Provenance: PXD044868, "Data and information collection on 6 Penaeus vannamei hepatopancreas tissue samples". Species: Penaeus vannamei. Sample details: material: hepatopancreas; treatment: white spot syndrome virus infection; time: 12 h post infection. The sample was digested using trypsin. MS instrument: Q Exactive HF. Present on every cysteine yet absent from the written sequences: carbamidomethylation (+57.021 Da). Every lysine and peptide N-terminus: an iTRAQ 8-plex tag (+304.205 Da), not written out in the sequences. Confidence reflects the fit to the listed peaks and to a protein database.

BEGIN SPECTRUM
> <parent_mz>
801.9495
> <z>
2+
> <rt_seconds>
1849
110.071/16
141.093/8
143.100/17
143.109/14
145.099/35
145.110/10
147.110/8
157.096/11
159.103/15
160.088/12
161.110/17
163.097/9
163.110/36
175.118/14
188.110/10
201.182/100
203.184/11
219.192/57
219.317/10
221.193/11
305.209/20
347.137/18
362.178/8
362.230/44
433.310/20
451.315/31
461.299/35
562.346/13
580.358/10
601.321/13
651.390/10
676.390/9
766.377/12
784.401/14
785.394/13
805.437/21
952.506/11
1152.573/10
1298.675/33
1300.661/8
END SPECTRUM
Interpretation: GVTNEFAEK
Chance of being right: 0.99
Other possibilities: -
Formula: C57[13C]14H115N17[15N]2O22 | Monoisotopic mass: 1601.8874 Da | Cleavages seen: 8 of 8 | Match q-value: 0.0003 | Measured neutral mass: 1601.884 Da
Peak assignments: {"362.230": "b1", "461.299": "b2", "451.315": "y1", "805.437": "b5", "305.209": "whole tag", "433.310": "a2", "562.346": "b3", "952.506": "b6", "580.358": "y2", "1152.573": "b8", "651.390": "y3", "676.390": "b4"}